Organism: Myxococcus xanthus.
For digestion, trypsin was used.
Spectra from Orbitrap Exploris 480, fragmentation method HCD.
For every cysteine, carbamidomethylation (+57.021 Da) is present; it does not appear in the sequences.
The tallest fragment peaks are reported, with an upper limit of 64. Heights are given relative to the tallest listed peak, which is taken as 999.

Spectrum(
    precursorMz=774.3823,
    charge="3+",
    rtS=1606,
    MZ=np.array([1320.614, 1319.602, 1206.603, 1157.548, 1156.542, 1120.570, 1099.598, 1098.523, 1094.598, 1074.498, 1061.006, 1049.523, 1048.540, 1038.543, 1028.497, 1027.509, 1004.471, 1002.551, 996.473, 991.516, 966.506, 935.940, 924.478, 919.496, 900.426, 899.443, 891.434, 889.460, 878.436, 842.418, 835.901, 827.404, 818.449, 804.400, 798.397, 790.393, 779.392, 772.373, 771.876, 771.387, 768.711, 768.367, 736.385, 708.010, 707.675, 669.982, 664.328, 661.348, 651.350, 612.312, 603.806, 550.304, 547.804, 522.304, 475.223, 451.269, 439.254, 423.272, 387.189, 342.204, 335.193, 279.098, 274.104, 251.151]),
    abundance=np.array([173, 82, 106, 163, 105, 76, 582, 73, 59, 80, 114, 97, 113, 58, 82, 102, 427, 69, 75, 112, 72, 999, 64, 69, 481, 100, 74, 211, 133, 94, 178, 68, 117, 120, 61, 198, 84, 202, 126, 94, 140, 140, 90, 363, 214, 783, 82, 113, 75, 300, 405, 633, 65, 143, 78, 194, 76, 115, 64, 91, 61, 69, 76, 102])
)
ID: SLLHAEQGFDYERPIFAGDR
Conf.: 90%
Mods: none
Chemical formula: C104H153N29O32
Calculated monoisotopic mass: 2320.1236 Da
Precursor error: +0.6 ppm
Intensity explained: 54%
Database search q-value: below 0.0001
Source protein: Dehydratase (BHS09_23085, A0A4Y6AQQ4)
Organism: Myxococcus xanthus
Precursor neutral mass: 2320.125 Da
Stretches of unproven order: S1-L2, G8-D10, Y11-R20
Ion assignments:
mz,ion
423.272,a4
451.269,b4
522.304,b5
603.806,y10-NH3^2
612.312,y10^2
651.350,b6
669.982,y17^3
707.675,y18^3
708.010,y18^3 M+1
768.367,parent-H2O^3
768.711,parent-NH3^3
771.876,y13^2
772.373,y13^2 M+1
779.392,b7
835.901,y14^2
900.426,y15^2
935.940,y16^2
1004.471,y17^2
1061.006,y18^2
1098.523,b10
1206.603,y10-NH3
1320.614,y11-H2O